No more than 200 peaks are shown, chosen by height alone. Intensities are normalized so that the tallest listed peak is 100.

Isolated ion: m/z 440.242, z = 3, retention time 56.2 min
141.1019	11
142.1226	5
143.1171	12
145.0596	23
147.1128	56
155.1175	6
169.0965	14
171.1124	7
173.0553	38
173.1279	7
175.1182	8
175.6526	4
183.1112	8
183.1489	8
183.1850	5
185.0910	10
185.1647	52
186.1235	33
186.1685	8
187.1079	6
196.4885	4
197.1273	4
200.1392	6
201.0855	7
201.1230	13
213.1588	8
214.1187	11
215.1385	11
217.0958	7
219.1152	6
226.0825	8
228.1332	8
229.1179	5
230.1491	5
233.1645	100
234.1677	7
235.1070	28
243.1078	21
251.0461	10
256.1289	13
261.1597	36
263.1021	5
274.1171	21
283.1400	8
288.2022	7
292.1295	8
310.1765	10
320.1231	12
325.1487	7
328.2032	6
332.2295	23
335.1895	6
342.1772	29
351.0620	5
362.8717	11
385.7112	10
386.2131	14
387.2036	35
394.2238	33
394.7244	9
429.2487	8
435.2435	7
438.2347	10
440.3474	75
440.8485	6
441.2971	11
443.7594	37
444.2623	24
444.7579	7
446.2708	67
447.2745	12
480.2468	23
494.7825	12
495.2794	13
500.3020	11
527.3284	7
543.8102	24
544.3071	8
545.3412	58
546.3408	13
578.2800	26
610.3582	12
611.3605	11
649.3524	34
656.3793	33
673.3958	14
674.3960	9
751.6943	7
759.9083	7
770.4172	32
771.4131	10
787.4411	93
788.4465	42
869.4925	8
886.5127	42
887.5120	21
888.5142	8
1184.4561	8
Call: GDFIVNQVNK[Carbamidomethyl]K
Confidence: 0.70
Alternatives: GDFIVNQVNKK[Carbamidomethyl] [0.15]
Localization is not certain.
Protein match: Elongation factor G 2 (fusA2, Q6MP77)
Organism: Bdellovibrio bacteriovorus
Measured neutral mass: 1317.704 Da
Interpreted peaks (best match):
- 233.16: FI-CO internal
- 787.44: y6
- 446.27: y3
- 545.34: y4
- 147.11: y1
- 185.16: IV-CO internal
- 886.51: y7
- 788.45: y6 13C
- 173.06: b2
- 443.76: y7²⁺
- 261.16: FI internal
- 186.12: VN-CO internal
- 656.38: y5-NH3
- 394.22: y6²⁺
- 770.42: y6-NH3
- 342.18: VNQ internal
- 235.11: DF-CO internal
- 444.26: y7²⁺ 13C
- 145.06: a2
- 332.23: y2
- 887.51: y7 13C
- 243.11: NQ internal
- 673.40: y5
- 546.34: y4 13C
- 447.27: y3 13C
- 320.12: b3
- 214.12: VN internal
- 500.30: y8²⁺
- 385.71: y6-NH3²⁺
- 674.40: y5 13C
- 394.72: y6²⁺ 13C
- 888.51: y7 13C2
- 292.13: a3
- 186.17: IV-CO internal 13C
- 228.13: QV internal
- 429.25: y3-NH3
- 869.49: y7-NH3
- 213.16: IV internal
- 435.24: y7-NH3²⁺
- 527.33: y4-H2O
- 234.17: FI-CO internal 13C
- 200.14: QV-CO internal
- 263.10: DF internal

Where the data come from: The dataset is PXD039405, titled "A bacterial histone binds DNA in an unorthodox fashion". Conditions of this sample: organism: Bdellovibrio bacteriovorus; material: cells; extract: whole cell extract; method: Q Exactive, HCD, 120 min gradient. The sample was digested using trypsin. Fragmentation = HCD.